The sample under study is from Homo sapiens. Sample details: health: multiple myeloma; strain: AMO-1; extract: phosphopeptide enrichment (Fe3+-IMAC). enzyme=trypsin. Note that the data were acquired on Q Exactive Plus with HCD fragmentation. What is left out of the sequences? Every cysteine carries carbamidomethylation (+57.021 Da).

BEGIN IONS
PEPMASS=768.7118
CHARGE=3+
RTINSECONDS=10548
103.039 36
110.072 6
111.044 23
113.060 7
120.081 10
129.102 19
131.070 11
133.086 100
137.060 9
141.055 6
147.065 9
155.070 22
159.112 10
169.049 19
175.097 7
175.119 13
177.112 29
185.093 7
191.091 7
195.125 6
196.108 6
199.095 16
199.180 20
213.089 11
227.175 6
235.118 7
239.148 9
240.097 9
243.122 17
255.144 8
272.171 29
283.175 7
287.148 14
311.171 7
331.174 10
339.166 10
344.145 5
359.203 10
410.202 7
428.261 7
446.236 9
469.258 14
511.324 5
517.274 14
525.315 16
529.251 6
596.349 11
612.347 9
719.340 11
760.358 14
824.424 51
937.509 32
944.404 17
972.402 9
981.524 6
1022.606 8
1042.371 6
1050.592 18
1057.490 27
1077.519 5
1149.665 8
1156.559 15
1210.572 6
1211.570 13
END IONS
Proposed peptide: GRLTPSPDIIVLS[Phospho]DNEASSPR (prob. 99%)
PTMs: phosphorylation on S13; Elemental formula: C94H159N28O37P; Precursor mass error: -1.0 ppm; Explained intensity: 35%; Bonds covered: 13 of 20; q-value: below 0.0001; Protein: Transcriptional repressor p66-beta (GATAD2B, Q8WXI9); Position in protein: 117-137; Precursor neutral mass: 2303.114 Da
Marked peaks: 824.424 = b8 | 937.509 = b9 | 272.171 = y2 | 1057.490 = y10-H3PO4 | 1050.592 = b10 | 944.404 = y9-H3PO4 | 525.315 = b5 | 1156.559 = y11-H3PO4 | 469.258 = b9 2+ | 760.358 = y7 | 517.274 = y5 | 175.119 = y1 | 359.203 = y3 | 612.347 = b6 | 446.236 = y4 | 255.144 = y2-NH3 | 1149.665 = b11 | 428.261 = b4 | 529.251 = y10-H3PO4 2+